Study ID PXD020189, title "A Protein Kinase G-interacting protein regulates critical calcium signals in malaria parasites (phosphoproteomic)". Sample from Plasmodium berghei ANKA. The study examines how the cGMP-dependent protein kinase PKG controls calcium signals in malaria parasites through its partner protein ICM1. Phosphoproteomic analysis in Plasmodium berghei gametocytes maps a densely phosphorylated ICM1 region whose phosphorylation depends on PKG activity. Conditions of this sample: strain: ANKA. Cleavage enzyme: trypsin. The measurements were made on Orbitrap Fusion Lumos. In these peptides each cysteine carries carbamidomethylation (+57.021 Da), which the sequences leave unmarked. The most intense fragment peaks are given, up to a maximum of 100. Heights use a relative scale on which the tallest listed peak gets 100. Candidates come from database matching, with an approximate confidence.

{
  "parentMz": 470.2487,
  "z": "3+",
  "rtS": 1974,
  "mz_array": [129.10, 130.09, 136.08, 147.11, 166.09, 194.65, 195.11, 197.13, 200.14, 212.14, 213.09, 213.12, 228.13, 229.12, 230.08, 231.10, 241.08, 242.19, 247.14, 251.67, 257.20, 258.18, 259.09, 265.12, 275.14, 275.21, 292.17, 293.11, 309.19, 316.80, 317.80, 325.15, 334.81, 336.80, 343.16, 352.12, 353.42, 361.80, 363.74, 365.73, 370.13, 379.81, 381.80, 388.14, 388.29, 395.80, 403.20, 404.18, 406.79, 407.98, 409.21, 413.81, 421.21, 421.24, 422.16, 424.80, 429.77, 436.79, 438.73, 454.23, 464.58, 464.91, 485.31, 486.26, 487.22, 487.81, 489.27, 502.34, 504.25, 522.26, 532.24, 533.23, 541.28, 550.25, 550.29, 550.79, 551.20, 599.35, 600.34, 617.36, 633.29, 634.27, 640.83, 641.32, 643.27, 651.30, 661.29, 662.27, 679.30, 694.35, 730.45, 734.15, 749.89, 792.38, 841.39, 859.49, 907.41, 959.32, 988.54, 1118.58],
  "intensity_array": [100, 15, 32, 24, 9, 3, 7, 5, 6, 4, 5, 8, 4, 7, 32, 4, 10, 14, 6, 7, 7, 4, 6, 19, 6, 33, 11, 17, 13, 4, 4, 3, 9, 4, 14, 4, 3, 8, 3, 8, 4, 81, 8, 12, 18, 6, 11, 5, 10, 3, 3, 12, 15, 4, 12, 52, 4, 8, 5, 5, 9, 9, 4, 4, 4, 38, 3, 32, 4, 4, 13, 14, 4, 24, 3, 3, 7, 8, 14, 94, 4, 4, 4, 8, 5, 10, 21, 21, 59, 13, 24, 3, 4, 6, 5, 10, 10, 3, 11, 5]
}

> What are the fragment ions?
147.11  y1 +K
275.21  y2 +K
388.29  y3 +L
194.65  y3^2
502.34  y4 +N
251.67  y4^2
617.36  y5 +D
309.19  y5^2
730.45  y6 +I
365.73  y6^2
859.49  y7 +E
988.54  y8 +E
640.83  y10^2 +YE
292.17  b2 +KY
421.21  b3 +E
550.25  b4 +E
679.30  b5 +E
792.38  b6 +I
907.41  b7 +D
129.10  y1-H2O
130.09  y1-NH3
257.20  y2-H2O
258.18  y2-NH3
485.31  y4-NH3
599.35  y5-H2O
600.34  y5-NH3
421.24  y7-H2O^2
550.29  y9-H2O^2
275.14  b2-NH3
403.20  b3-H2O
404.18  b3-NH3
532.24  b4-H2O
533.23  b4-NH3
661.29  b5-H2O
662.27  b5-NH3
522.26  a4
651.30  a5
464.58  parent-NH3^3
200.14  int(NL-CO)
228.13  int(NL)
229.12  int(ID)
230.08  int(DN)
231.10  int(EE-CO)
241.08  int(EE-H2O)
242.19  int(LK)
259.09  int(EE)
265.12  int(YE-CO)
293.11  int(YE)
343.16  int(IDN)
370.13  int(EEE-H2O)
388.14  int(EEE)
422.16  int(YEE)
551.20  int(YEEE)
136.08  Y immonium
464.91  parent-NH3^3 iso1

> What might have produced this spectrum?
- KYEEEIDNLKK, 0.99

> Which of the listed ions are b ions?
b2, b3, b4, b5, b6 and b7.

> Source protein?
WD repeat-containing protein 65, putative (PBANKA_1035700, A0A509AL87), residues 1149 to 1159.

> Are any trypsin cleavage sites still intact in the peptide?
The peptide has 2, after K1 and K10.